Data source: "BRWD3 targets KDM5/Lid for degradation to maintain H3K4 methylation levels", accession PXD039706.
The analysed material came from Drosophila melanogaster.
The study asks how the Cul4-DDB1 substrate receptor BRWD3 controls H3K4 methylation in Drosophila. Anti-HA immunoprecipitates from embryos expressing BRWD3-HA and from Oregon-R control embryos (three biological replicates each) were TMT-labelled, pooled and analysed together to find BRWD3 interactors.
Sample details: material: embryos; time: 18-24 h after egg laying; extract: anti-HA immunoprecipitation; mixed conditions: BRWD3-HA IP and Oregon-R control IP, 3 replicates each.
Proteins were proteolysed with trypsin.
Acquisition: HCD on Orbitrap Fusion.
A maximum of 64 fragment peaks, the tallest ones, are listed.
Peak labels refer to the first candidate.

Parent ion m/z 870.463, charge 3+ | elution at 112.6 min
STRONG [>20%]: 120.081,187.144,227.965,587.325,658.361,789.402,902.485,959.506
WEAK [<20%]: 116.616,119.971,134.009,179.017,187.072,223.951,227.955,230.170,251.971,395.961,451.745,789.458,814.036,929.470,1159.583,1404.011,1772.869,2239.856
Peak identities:
587.325	b3
658.361	b4
789.402	b5
902.485	b6
959.506	b7
1159.583	b9
187.072	int(DA)
120.081	Imm-F
230.170	cleaved tag
Interpretation: [TMT6plex]-ELDAMLGEASGPINFTQLLTLF
Confidence: very likely
Close rivals: none found
Chemical formula: C116[13C]4H190N25[15N]O36S
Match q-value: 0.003
Stretches of unproven order: E1-D3, E8-A9, S10-F22